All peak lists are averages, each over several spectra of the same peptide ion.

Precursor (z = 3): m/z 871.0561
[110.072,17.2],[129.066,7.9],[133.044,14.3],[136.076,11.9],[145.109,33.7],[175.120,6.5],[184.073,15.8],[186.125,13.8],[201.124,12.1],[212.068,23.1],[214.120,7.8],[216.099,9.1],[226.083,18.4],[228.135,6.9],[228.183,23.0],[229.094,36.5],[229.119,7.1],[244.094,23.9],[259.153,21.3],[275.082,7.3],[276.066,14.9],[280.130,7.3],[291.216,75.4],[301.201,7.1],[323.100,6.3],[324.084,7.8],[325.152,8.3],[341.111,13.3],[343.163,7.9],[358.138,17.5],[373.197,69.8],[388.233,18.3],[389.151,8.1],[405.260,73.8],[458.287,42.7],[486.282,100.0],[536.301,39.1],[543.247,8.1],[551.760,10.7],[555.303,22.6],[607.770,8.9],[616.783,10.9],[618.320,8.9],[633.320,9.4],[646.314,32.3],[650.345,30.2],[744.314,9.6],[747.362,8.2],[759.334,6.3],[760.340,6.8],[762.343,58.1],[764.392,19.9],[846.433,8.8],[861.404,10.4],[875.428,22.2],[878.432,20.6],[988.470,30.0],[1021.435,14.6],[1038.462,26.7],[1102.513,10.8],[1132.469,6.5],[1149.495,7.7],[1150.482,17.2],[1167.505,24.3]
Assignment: (itraq4)-NNIC(cam)DINNENVEC(cam)NNNMNK(itraq4)
Estimated confidence: 0.99
Other possibilities: nothing close
Modifications: an iTRAQ 4-plex tag on the N-terminus, carbamidomethylation on C4, carbamidomethylation on C13 and an iTRAQ 4-plex tag on K19
Molecular formula: C96[13C]6H167N33[15N]2O39S3
Theoretical neutral mass: 2610.1465 Da
Explained intensity: 75%
Fragment ions:
mz,ion
291.216,y1
405.260,y2
536.301,y3
650.345,y4
764.392,y5
878.432,y6
1038.462,y7
1167.505,y8
259.153,b1
373.197,b2
486.282,b3
646.314,b4
988.470,b7
1102.513,b8
388.233,y2-NH3
633.320,y4-NH3
747.362,y5-NH3
861.404,y6-NH3
1021.435,y7-NH3
1149.495,y8-H2O
1150.482,y8-NH3
744.314,b5-NH3
458.287,a3
618.320,a4
186.125,internal NV-CO
201.124,internal DI-CO
214.120,internal NV
216.099,internal NE-CO
226.083,internal NE-H2O
228.135,internal NI
229.094,internal NN
229.119,internal DI
244.094,internal NE
275.082,internal C(cam)N
276.066,internal C(cam)D
343.163,internal DIN
358.138,internal NNE
389.151,internal IC(cam)D
133.044,C(cam) immonium
145.109,intact tag

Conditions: In terms of species, the sample is from Plasmodium falciparum. Fragmentation by HCD.